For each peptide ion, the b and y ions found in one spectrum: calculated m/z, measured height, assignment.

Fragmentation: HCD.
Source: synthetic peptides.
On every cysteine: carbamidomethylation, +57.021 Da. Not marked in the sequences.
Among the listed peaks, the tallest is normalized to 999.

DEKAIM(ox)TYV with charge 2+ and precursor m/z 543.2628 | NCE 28
-----
1. 118.086: I = 360 y1
2. 245.077: I = 182 b2
3. 281.150: I = 454 y2
4. 352.668: I = 477 b6^2
5. 382.197: I = 53 y3
6. 403.192: I = 346 b7^2
7. 444.209: I = 217 b4
8. 529.233: I = 60 y4
9. 557.293: I = 404 b5
10. 704.328: I = 606 b6
11. 805.376: I = 999 b7
12. 841.449: I = 129 y7
13. 968.439: I = 202 b8
-----

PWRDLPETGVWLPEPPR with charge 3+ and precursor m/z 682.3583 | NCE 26
-----
1. 175.119: I = 23 y1
2. 272.172: I = 56 y2
3. 298.164: I = 252 y5^2
4. 354.706: I = 45 y6^2
5. 369.224: I = 189 y3
6. 383.206: I = 5 b6^2
7. 447.727: I = 22 b7^2
8. 498.251: I = 25 b8^2
9. 498.267: I = 25 y4
10. 526.762: I = 181 b9^2
11. 555.267: I = 23 b4
12. 576.296: I = 170 b10^2
13. 595.320: I = 999 y5
14. 668.352: I = 54 b5
15. 669.336: I = 318 b11^2
16. 689.362: I = 6 y12^2
17. 708.404: I = 162 y6
18. 725.878: I = 131 b12^2
19. 774.404: I = 6 b13^2
20. 894.483: I = 225 y7
21. 993.552: I = 19 y8
22. 995.495: I = 24 b8
23. 1050.573: I = 25 y9
24. 1052.516: I = 115 b9
25. 1151.584: I = 261 b10
26. 1337.664: I = 58 b11
27. 1450.748: I = 52 b12
-----

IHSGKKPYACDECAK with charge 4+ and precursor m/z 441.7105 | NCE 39
-----
1. 147.113: I = 500 y1
2. 218.150: I = 482 y2
3. 251.150: I = 999 b2
4. 338.182: I = 89 b3
5. 378.181: I = 715 y3
6. 456.259: I = 33 b8^2
7. 491.777: I = 28 b9^2
8. 507.223: I = 283 y4
9. 523.299: I = 21 b5
10. 622.250: I = 345 y5
11. 782.281: I = 92 y6
12. 853.318: I = 56 y7
13. 1016.381: I = 17 y8
14. 1113.434: I = 44 y9
-----

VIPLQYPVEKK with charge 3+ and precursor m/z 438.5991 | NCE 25
-----
1. 147.113: I = 291 y1
2. 213.160: I = 175 b2
3. 275.208: I = 43 y2
4. 404.250: I = 20 y3
5. 446.250: I = 40 y7^2
6. 502.792: I = 43 y8^2
7. 551.319: I = 999 y9^2
8. 600.372: I = 85 y5
9. 607.861: I = 26 y10^2
10. 763.435: I = 56 y6
11. 891.493: I = 78 y7
12. 1004.578: I = 23 y8
-----

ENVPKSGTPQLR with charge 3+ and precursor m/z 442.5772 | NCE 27
-----
1. 175.119: I = 55 y1
2. 244.093: I = 209 b2
3. 257.161: I = 720 y4^2
4. 288.203: I = 116 y2
5. 307.685: I = 19 y5^2
6. 343.161: I = 31 b3
7. 416.262: I = 212 y3
8. 443.759: I = 148 y8^2
9. 492.285: I = 856 y9^2
10. 513.314: I = 999 y4
11. 541.819: I = 156 y10^2
12. 598.841: I = 49 y11^2
13. 614.362: I = 19 y5
14. 671.383: I = 77 y6
15. 712.362: I = 12 b7
16. 758.416: I = 347 y7
17. 813.410: I = 13 b8
18. 886.510: I = 34 y8
19. 983.563: I = 16 y9
-----

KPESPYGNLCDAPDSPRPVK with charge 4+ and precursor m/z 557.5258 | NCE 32
-----
1. 147.113: I = 91 y1
2. 226.155: I = 47 b2
3. 246.181: I = 6 y2
4. 270.145: I = 27 b5^2
5. 298.698: I = 11 y5^2
6. 299.171: I = 14 y8^3
7. 322.850: I = 5 y9^3
8. 342.214: I = 128 y6^2
9. 343.234: I = 46 y3
10. 351.676: I = 11 b6^2
11. 355.198: I = 57 b3
12. 380.187: I = 22 b7^2
13. 399.727: I = 19 y7^2
14. 414.536: I = 91 y11^3
15. 437.209: I = 58 b8^2
16. 442.230: I = 233 b4
17. 448.253: I = 999 y8^2
18. 452.231: I = 51 y12^3
19. 483.772: I = 376 y9^2
20. 493.751: I = 172 b9^2
21. 499.335: I = 13 y4
22. 539.282: I = 139 b5
23. 541.285: I = 459 y10^2
24. 573.766: I = 10 b10^2
25. 595.958: I = 6 y16^3
26. 596.388: I = 147 y5
27. 621.301: I = 562 y11^2
28. 631.280: I = 22 b11^2
29. 677.843: I = 91 y12^2
30. 683.420: I = 208 y6
31. 702.346: I = 163 b6
32. 734.864: I = 18 y13^2
33. 759.367: I = 187 b7
34. 763.375: I = 33 y14^2
35. 798.447: I = 108 y7
36. 873.410: I = 359 b8
37. 895.500: I = 355 y8
38. 966.537: I = 64 y9
39. 986.494: I = 67 b9
40. 1081.564: I = 43 y10
41. 1241.594: I = 8 y11
-----

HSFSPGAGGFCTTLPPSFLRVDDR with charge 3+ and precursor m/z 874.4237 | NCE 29
-----
1. 175.119: I = 601 y1
2. 225.098: I = 840 b2
3. 290.146: I = 794 y2
4. 372.167: I = 205 b3
5. 459.199: I = 246 b4
6. 601.320: I = 340 y10^2
7. 741.331: I = 99 b8
8. 838.925: I = 167 y14^2
9. 969.481: I = 145 y17^2
10. 981.464: I = 89 b19^2
11. 1033.510: I = 124 y19^2
12. 1082.036: I = 999 y20^2
13. 1125.552: I = 532 y21^2
14. 1166.563: I = 245 b22^2
15. 1199.086: I = 723 y22^2
16. 1242.602: I = 532 y23^2
17. 1420.631: I = 109 b14
-----

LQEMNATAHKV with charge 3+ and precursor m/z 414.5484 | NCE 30
-----
1. 118.086: I = 295 y1
2. 227.642: I = 68 y4^2
3. 242.150: I = 910 b2
4. 246.181: I = 935 y2
5. 278.166: I = 223 y5^2
6. 313.685: I = 184 y6^2
7. 370.706: I = 237 y7^2
8. 371.193: I = 720 b3
9. 383.240: I = 921 y3
10. 436.226: I = 309 y8^2
11. 454.277: I = 994 y4
12. 500.748: I = 293 y9^2
13. 502.233: I = 148 b4
14. 555.325: I = 999 y5
15. 564.777: I = 302 y10^2
16. 616.276: I = 165 b5
17. 626.362: I = 691 y6
18. 740.405: I = 798 y7
19. 871.445: I = 208 y8
-----

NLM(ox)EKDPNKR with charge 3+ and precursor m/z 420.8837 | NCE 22
-----
1. 175.119: I = 69 y1
2. 228.134: I = 93 b2
3. 257.658: I = 999 y4^2
4. 303.214: I = 15 y2
5. 315.172: I = 18 y5^2
6. 375.170: I = 26 b3
7. 379.219: I = 105 y6^2
8. 417.257: I = 60 y3
9. 443.741: I = 108 y7^2
10. 514.310: I = 119 y4
11. 517.258: I = 761 y8^2
12. 573.800: I = 217 y9^2
13. 747.334: I = 322 b6
-----

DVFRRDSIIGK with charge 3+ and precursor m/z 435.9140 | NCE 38
-----
1. 147.113: I = 194 y1
2. 204.134: I = 264 y2
3. 215.103: I = 72 b2
4. 317.218: I = 50 y3
5. 337.690: I = 193 b5^2
6. 395.204: I = 999 b6^2
7. 438.720: I = 793 b7^2
8. 495.262: I = 199 b8^2
9. 517.334: I = 15 y5
10. 518.272: I = 16 b4
11. 546.320: I = 11 y9^2
12. 551.804: I = 53 b9^2
13. 580.315: I = 63 b10^2
14. 632.361: I = 20 y6
15. 674.373: I = 15 b5
16. 876.432: I = 36 b7
17. 989.516: I = 33 b8
-----

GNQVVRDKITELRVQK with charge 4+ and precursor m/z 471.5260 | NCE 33
-----
1. 147.113: I = 790 y1
2. 172.072: I = 441 b2
3. 275.171: I = 32 y2
4. 300.130: I = 189 b3
5. 322.216: I = 721 y5^2
6. 372.236: I = 54 y9^3
7. 374.240: I = 72 y3
8. 437.261: I = 695 y7^2
9. 449.249: I = 64 b8^2
10. 462.612: I = 361 y11^3
11. 493.803: I = 335 y8^2
12. 495.635: I = 999 y12^3
13. 528.658: I = 985 y13^3
14. 530.341: I = 107 y4
15. 557.851: I = 88 y9^2
16. 571.344: I = 524 y14^3
17. 579.664: I = 100 b15^3
18. 643.425: I = 251 y5
19. 742.949: I = 100 y12^2
20. 769.395: I = 70 b7
21. 772.468: I = 282 y6
22. 792.483: I = 96 y13^2
23. 856.513: I = 102 y14^2
24. 873.515: I = 529 y7
25. 986.599: I = 63 y8
-----

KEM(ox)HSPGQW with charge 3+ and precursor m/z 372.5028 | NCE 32
-----
1. 205.097: I = 999 y1
2. 271.623: I = 491 b4^2
3. 315.139: I = 575 b5^2
4. 356.164: I = 159 y6^2
5. 392.176: I = 224 b7^2
6. 405.180: I = 91 b3
7. 542.239: I = 600 b4
8. 629.271: I = 646 b5
9. 783.345: I = 117 b7
-----

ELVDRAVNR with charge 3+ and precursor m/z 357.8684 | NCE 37
-----
1. 175.119: I = 600 y1
2. 289.162: I = 248 y2
3. 308.188: I = 902 y5^2
4. 365.701: I = 882 y6^2
5. 388.230: I = 251 y3
6. 415.236: I = 999 y7^2
7. 459.267: I = 687 y4
8. 471.778: I = 75 y8^2
-----